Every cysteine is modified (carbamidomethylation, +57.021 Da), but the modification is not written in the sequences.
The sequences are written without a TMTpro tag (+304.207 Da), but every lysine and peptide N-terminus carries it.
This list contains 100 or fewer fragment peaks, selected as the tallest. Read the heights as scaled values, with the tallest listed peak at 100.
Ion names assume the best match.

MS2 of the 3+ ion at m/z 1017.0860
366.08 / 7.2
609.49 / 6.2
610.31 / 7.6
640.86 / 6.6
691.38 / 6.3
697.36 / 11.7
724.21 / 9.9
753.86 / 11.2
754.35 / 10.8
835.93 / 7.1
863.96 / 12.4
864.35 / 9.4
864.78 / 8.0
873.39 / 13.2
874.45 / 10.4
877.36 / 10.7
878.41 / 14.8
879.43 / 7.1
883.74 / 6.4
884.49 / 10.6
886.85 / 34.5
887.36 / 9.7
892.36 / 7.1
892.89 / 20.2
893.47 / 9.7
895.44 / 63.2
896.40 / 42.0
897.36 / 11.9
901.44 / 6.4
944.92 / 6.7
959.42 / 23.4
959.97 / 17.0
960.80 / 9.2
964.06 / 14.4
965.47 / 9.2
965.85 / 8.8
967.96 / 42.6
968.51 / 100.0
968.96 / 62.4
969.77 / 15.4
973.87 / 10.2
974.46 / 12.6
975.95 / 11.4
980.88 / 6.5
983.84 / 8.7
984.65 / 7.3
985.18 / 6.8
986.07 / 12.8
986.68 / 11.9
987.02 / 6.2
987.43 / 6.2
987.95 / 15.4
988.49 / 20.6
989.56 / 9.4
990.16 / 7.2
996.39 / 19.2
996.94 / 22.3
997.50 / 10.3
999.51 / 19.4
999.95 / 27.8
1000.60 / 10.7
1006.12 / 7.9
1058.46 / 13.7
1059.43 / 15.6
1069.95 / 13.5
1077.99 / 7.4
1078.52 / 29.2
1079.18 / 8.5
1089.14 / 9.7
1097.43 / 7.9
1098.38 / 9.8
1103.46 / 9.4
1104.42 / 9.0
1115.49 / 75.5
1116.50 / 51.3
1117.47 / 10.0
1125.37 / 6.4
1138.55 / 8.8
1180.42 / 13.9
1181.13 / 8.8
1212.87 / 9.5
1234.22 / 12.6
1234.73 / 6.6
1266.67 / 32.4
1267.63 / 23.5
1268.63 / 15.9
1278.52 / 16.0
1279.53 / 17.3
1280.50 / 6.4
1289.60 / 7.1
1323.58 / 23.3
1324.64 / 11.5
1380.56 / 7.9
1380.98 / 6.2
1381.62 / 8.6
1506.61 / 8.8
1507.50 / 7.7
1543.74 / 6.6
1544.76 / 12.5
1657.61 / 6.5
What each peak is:
724.21  y6
753.86  y13 2+
863.96  y15 2+
873.39  b6
877.36  y8-H2O or b14-H2O 2+
878.41  y8-NH3
879.43  y8-NH3 M+1
886.85  b14 2+
892.36  y16 2+
895.44  y8
896.40  y8 M+1
967.96  b15 2+
973.87  y17 2+
988.49  b7
989.56  b7 M+1
996.39  b16 2+
1058.46  y9
1077.99  b17 2+
1089.14  y19 2+
1103.46  b8
1115.49  y10
1116.50  y10 M+1
1266.67  b9
1267.63  b9 M+1
1278.52  y11
1323.58  b10
1324.64  b10 M+1
1506.61  y13
1507.50  y13 M+1
1543.74  b12
1657.61  b13
What it could be:
#1 GSYGGFDDYGGYNNYGYGNDGFDDR (very strong, 99%)
Elemental formula: C128[13C]7H174N32[15N]2O48 | Theoretical neutral mass: 3048.2395 Da | Intensity explained: 41% | Bonds covered: 12 of 24 | Stretches of unproven order: G1-F6, G11-Y12, G18-N19, D20-R25

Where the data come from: Sampled organism(s): Homo sapiens. Protein digestion was performed with trypsin. Instrument: Orbitrap Fusion Lumos; fragmentation: CID. Low-resolution MS/MS; allow 0.5 m/z on fragment masses.